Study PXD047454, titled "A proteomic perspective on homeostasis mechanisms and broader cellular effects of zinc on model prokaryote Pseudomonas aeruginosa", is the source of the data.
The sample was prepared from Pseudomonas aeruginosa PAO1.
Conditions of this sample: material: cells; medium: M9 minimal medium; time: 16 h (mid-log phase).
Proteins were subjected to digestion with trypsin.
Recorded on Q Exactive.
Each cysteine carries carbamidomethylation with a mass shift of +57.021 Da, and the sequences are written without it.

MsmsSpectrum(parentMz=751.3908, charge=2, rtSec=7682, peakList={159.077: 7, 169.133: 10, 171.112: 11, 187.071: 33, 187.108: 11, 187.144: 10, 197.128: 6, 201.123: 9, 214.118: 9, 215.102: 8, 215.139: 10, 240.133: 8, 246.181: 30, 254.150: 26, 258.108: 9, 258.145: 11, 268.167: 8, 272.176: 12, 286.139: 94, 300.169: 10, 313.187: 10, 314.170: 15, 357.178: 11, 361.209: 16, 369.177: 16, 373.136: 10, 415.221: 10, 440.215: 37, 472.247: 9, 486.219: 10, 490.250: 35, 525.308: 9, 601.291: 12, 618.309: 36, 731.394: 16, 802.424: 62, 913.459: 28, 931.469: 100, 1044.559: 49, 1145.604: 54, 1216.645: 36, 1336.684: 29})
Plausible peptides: {"ADVATIEALQEDVK": "almost certain"}
PTMs: none | Precursor mass error: -0.1 ppm | Matched intensity: 82% | Backbone bonds with an ion: 11 of 13 | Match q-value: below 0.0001 | Organism: Pseudomonas aeruginosa | Precursor neutral mass: 1500.767 Da | Order taken from the database: A1-D2, V13-K14
Peak assignments: a2+ = 159.08 | int VA = 171.11 | b2+ = 187.07 | int DV-CO = 187.11 | int TI-CO = 187.14 | int TI-H2O = 197.13 | int DV = 215.10 | int TI = 215.14 | y2+ = 246.18 | int QE = 258.11 | a3+ = 258.15 | b3+ = 286.14 | int ALQ = 313.19 | int IEA = 314.17 | b4+ = 357.18 | y3+ = 361.21 | int QED = 373.14 | int ATIE = 415.22 | b5-H2O+ = 440.22 | int LQED = 486.22 | y4+ = 490.25 | y5+ = 618.31 | y6+ = 731.39 | y7+ = 802.42 | y8-H2O+ = 913.46 | y8+ = 931.47 | y9+ = 1044.56 | y10+ = 1145.60 | y11+ = 1216.65